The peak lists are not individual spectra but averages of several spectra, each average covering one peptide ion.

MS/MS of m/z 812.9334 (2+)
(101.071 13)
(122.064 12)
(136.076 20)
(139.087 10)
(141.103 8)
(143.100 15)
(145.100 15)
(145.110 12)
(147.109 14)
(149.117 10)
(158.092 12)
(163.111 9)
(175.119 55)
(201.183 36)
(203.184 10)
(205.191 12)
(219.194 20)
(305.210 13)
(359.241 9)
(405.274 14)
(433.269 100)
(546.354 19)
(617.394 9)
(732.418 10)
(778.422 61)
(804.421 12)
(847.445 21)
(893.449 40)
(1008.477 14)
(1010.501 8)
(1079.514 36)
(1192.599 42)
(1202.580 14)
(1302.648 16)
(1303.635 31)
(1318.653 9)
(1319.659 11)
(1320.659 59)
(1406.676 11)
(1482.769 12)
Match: [iTRAQ8plex]-QIADDYQQALR
Confidence: high, 99%
Modified residues: an iTRAQ 8-plex tag on the N-terminus
Calculated monoisotopic mass: 1623.8523 Da
Organism: Escherichia coli
Order not shown by the fragments: Y6-Q8, A9-L10
Peak annotations: 101.071 -> Q immonium | 136.076 -> Y immonium | 158.092 -> y1-NH3+ | 175.119 -> y1+ | 305.210 -> cleaved tag | 359.241 -> y3+ | 405.274 -> a1+ | 433.269 -> b1+ | 546.354 -> b2+ | 617.394 -> b3+ | 732.418 -> b4+ | 778.422 -> y6+ | 804.421 -> parent-NH3++ | 847.445 -> b5+ | 893.449 -> y7+ | 1008.477 -> y8+ | 1079.514 -> y9+ | 1192.599 -> y10+ | 1319.659 -> b9-H2O+

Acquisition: This sample is of Escherichia coli origin. Fragmented using HCD.